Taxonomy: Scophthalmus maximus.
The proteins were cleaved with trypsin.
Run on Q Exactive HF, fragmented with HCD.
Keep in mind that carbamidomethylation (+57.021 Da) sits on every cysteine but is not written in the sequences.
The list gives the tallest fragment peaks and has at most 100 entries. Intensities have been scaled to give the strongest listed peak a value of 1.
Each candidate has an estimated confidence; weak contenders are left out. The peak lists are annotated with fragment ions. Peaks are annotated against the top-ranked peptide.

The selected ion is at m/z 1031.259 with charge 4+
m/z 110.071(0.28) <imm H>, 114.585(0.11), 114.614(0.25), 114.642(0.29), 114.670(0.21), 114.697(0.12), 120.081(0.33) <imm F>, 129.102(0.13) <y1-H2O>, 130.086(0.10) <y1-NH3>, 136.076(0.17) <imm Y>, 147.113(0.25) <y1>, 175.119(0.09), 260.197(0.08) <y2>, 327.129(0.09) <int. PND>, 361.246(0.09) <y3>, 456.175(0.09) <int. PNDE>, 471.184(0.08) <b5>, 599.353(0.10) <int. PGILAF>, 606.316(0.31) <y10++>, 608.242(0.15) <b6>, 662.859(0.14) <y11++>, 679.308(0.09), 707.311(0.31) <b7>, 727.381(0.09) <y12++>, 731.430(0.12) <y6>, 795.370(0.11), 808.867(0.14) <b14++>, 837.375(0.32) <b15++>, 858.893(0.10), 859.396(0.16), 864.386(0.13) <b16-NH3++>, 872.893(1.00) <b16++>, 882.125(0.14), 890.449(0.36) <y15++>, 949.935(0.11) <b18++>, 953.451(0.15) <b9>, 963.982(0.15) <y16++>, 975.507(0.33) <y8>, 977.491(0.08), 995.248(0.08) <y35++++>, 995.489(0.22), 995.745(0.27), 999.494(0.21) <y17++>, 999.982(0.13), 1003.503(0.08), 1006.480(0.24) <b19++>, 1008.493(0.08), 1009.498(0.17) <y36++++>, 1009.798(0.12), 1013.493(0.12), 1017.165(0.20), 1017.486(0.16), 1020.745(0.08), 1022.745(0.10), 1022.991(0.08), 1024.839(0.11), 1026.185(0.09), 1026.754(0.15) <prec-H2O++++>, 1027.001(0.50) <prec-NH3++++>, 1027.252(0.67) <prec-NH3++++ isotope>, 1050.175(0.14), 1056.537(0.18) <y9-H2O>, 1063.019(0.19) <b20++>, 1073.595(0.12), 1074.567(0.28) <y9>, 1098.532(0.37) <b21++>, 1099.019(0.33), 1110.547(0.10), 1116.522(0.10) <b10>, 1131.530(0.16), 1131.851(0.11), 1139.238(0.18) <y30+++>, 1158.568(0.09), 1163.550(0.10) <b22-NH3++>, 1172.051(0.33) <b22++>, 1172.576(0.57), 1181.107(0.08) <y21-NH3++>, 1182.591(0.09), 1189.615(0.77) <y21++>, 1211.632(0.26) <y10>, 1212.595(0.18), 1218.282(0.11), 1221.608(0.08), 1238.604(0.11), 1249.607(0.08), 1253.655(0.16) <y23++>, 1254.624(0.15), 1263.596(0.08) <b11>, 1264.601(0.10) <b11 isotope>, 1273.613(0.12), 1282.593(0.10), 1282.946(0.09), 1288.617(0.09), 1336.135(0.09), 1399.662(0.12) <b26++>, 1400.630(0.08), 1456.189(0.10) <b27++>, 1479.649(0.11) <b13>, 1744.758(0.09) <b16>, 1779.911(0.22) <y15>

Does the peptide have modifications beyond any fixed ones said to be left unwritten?
Nope.

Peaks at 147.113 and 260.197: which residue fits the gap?
Peak-to-peak difference 113.084; matches leucine or isoleucine (L/I), residue mass 113.084.

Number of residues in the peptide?
Peptide length = 37 residues.

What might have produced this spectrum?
{"SGPNDHVFVYFTDHGAPGILAFPNDELHVEDLQETIK": "high"}